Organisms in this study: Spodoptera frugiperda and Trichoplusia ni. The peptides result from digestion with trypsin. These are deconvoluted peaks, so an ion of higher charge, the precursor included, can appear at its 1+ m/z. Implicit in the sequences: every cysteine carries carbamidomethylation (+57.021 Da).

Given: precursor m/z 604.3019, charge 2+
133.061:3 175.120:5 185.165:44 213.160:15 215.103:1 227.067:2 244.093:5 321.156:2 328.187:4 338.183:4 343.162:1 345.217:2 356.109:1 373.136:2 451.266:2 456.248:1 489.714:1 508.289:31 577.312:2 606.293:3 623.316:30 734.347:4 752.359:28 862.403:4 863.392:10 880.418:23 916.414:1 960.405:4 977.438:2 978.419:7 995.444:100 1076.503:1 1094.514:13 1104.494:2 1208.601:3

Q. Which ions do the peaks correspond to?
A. [(175.120, "y(1)"), (185.165, "a(2)"), (213.160, "b(2)"), (215.103, "internal VD"), (244.093, "internal DQ"), (321.156, "y(2)-NH3"), (328.187, "b(3)"), (338.183, "y(2)"), (343.162, "internal VDQ"), (373.136, "internal DQE"), (451.266, "y(3)"), (456.248, "b(4)"), (489.714, "y(8)-NH3^2"), (508.289, "y(4)"), (606.293, "y(5)-NH3"), (623.316, "y(5)"), (734.347, "y(6)-H2O"), (752.359, "y(6)"), (862.403, "y(7)-H2O"), (863.392, "y(7)-NH3"), (880.418, "y(7)"), (977.438, "y(8)-H2O"), (978.419, "y(8)-NH3"), (995.444, "y(8)"), (1076.503, "y(9)-H2O"), (1094.514, "y(9)")]

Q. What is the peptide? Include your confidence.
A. LVDQEN[Deamidated]GLYR (99%)